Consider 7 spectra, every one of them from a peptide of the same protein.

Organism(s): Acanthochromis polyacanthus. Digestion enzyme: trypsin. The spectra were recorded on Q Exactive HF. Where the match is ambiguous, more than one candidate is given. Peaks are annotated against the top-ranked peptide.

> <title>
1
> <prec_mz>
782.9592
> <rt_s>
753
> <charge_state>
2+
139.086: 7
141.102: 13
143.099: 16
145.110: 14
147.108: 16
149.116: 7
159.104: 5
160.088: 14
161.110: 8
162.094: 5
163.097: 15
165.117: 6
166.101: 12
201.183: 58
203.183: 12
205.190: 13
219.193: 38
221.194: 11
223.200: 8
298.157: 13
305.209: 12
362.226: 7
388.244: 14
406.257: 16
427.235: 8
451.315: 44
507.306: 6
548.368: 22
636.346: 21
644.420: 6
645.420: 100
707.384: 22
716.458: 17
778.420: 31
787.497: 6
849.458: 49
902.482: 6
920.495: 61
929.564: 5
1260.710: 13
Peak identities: [(451.315, "y1 +K(+304.21)"), (548.368, "y2 +P"), (645.420, "y3 +P"), (716.458, "y4 +A"), (787.497, "y5 +A"), (929.564, "y7 +AA"), (406.257, "b1 +(+304.21)-T"), (507.306, "b2 +T"), (636.346, "b3 +E"), (707.384, "b4 +A"), (778.420, "b5 +A"), (849.458, "b6 +A"), (920.495, "b7 +A"), (902.482, "b7-H2O"), (305.209, "tag ion")]
Best hit: (+304.21)-TTEAAAAPPK(+304.21)
Confidence: confident

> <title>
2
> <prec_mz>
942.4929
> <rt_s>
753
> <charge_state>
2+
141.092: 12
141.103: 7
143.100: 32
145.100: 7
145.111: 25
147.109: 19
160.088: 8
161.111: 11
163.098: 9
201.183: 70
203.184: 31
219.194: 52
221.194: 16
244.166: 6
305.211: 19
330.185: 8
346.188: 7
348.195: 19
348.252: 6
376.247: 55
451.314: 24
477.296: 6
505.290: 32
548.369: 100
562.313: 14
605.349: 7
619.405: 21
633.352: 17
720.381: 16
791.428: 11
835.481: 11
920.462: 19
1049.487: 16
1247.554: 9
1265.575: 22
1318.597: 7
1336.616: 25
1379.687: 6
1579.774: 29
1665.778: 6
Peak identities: [(451.314, "y1 +K(+304.21)"), (548.369, "y2 +P"), (619.405, "y3 +A"), (835.481, "y5 +SE"), (1379.687, "y11"), (376.247, "b1 +(+304.21)-A"), (505.290, "b2 +E"), (562.313, "b3 +G"), (633.352, "b4 +A"), (720.381, "b5 +S"), (791.428, "b6 +A"), (920.462, "b7 +E"), (1049.487, "b8 +E"), (1265.575, "b10 +SE"), (1336.616, "b11 +A"), (1247.554, "b10-H2O"), (1318.597, "b11-H2O"), (348.252, "a1"), (477.296, "a2"), (305.211, "tag ion")]
Best hit: (+304.21)-AEGASAEESEAPK(+304.21)
Confidence: confident

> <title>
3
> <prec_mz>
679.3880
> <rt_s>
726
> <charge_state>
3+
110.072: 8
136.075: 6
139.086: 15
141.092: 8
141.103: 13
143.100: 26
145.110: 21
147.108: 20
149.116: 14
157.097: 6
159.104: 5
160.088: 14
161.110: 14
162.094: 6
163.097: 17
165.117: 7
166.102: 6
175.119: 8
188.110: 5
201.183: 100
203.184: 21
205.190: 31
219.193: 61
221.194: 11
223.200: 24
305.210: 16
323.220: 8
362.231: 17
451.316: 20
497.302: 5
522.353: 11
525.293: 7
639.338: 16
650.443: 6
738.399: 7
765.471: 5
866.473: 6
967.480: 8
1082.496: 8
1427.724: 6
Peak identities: [(451.316, "y1 +K(+304.21)"), (522.353, "y2 +A"), (362.231, "b1 +(+304.21)-G"), (525.293, "b2 +Y"), (639.338, "b3 +N"), (738.399, "b4 +V"), (967.480, "b6 +ND"), (1082.496, "b7 +D"), (497.302, "a2"), (136.075, "immonium Y"), (305.210, "tag ion")]
Best hit: (+304.21)-GYNVNDDK(+304.21)AK(+304.21)
Confidence: confident

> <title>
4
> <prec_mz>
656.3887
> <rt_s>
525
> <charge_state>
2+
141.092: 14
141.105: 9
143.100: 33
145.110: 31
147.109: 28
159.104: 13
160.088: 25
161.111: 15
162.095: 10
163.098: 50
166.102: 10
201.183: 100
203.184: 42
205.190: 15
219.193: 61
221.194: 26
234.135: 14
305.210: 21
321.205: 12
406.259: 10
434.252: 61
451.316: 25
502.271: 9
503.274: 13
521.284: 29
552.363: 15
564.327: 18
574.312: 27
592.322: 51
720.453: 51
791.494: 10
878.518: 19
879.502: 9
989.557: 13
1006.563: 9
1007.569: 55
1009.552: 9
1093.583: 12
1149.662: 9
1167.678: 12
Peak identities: [(451.316, "y1 +K(+304.21)"), (552.363, "y2 +T"), (720.453, "y4 +PA"), (791.494, "y5 +A"), (878.518, "y6 +S"), (434.252, "b1 +(+304.21)-E"), (521.284, "b2 +S"), (592.322, "b3 +A"), (503.274, "b2-H2O"), (574.312, "b3-H2O"), (406.259, "a1"), (564.327, "a3"), (305.210, "tag ion")]
Best hit: (+304.21)-ESAPATK(+304.21)
Confidence: confident

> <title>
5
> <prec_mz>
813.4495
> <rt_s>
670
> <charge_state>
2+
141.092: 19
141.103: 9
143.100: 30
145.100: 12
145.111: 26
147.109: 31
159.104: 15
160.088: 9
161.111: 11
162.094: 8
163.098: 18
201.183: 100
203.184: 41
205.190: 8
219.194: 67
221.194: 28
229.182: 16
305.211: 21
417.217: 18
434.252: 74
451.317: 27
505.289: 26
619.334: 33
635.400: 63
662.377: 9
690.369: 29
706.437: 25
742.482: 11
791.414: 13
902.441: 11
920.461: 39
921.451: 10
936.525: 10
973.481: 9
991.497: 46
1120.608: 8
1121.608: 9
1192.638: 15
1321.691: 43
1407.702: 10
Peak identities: [(451.317, "y1 +K(+304.21)"), (635.400, "y3 +PS"), (706.437, "y4 +A"), (936.525, "y6 +TE"), (1121.608, "y8 +NA"), (1192.638, "y9 +A"), (434.252, "b1 +(+304.21)-E"), (505.289, "b2 +A"), (619.334, "b3 +N"), (690.369, "b4 +A"), (791.414, "b5 +T"), (920.461, "b6 +E"), (991.497, "b7 +A"), (902.441, "b6-H2O"), (973.481, "b7-H2O"), (662.377, "a4"), (305.211, "tag ion")]
Best hit: (+304.21)-EANATEAPSK(+304.21)
Confidence: confident

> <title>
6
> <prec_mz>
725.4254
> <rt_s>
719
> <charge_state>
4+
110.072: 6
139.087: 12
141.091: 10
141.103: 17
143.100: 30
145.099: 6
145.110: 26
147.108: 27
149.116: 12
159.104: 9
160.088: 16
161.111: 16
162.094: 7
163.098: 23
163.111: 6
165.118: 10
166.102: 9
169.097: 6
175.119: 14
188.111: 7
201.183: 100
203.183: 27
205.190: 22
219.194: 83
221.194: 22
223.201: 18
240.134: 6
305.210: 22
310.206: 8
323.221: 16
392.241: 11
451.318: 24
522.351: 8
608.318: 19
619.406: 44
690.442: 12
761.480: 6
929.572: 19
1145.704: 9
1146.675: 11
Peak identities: [(451.318, "y1 +K(+304.21)"), (522.351, "y2 +A"), (619.406, "y3 +P"), (310.206, "y3++"), (690.442, "y4 +A"), (761.480, "y5 +A"), (929.572, "y7 +PA"), (392.241, "b1 +(+304.21)-S"), (608.318, "b3 +SE"), (305.210, "tag ion")]
Best hit: (+304.21)-SSEPAK(+304.21)AEEK(+304.21)PAAAPAK(+304.21)
Confidence: confident

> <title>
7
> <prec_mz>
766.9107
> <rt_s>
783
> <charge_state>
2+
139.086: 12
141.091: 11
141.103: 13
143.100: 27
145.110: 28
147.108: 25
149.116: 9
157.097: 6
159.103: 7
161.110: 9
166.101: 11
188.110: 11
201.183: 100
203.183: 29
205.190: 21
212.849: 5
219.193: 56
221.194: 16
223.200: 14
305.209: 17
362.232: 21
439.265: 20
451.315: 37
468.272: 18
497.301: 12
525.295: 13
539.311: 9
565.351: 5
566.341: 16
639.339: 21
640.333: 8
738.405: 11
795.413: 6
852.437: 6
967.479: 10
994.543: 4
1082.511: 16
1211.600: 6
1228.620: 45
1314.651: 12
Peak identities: [(451.315, "y1 +K(+304.21)"), (566.341, "y2 +D"), (795.413, "y4 +ND"), (362.232, "b1 +(+304.21)-G"), (525.295, "b2 +Y"), (639.339, "b3 +N"), (738.405, "b4 +V"), (852.437, "b5 +N"), (967.479, "b6 +D"), (1082.511, "b7 +D"), (497.301, "a2"), (305.209, "tag ion")]
Best hit: (+304.21)-GYNVNDDK(+304.21)
Confidence: confident

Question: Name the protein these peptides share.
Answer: Brain abundant membrane attached signal protein 1 (A0A3Q1H150).

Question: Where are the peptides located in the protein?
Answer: GYNVNDDK (11-18), GYNVNDDKAK (11-20), AEGASAEESEAPK (26-38), SSEPAKAEEKPAAAPAK (100-116), ESAPATK (117-123), TTEAAAAPPK (166-175), EANATEAPSK (192-201).

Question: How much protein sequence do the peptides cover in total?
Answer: Sequence coverage is 32% (67 of 209 residues).